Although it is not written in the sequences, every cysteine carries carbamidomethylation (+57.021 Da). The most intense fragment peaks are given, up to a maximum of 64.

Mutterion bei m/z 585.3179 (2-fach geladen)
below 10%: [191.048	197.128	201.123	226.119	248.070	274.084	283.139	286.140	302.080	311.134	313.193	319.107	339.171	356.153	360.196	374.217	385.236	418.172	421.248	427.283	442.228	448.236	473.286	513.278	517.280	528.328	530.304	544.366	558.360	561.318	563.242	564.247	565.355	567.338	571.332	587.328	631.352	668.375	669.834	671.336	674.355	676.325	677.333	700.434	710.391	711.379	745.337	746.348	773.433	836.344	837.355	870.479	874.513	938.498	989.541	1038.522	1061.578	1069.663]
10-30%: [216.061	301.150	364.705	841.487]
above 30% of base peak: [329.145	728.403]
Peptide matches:
1. [Carbamyl]-DGLLPTGLGQR (confidence 0.99)
Mods: carbamylation on the N-terminus | Formula: C49H84N16O17 | Calculated mass: 1168.6200 Da | Share of listed intensity explained: 67% | Backbone bonds with an ion: 7 of 10 | From protein: Epiplakin (EPPK1, P58107) | Protein's organism: Homo sapiens | Observed mass: 1168.621 Da | Order taken from the database: D1-G2, G9-R11
Matched peaks:
728.403  y7
329.145  b3
301.150  a3
841.487  y8
216.061  b2
364.705  y7^2+
530.304  y5
631.352  y6
710.391  y7-H2O
442.228  b4
711.379  y7-NH3
311.134  b3-H2O
421.248  y8^2+
360.196  y3
473.286  y4
513.278  y5-NH3

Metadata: Origin (species): Homo sapiens. Sample conditions: strain: BT-474; material: cultured breast cancer cells; extract: full proteome, hydrophilic strong anion exchange fractionation; fraction: 4. The proteins underwent trypsin digestion. The experiment used HCD for fragmentation.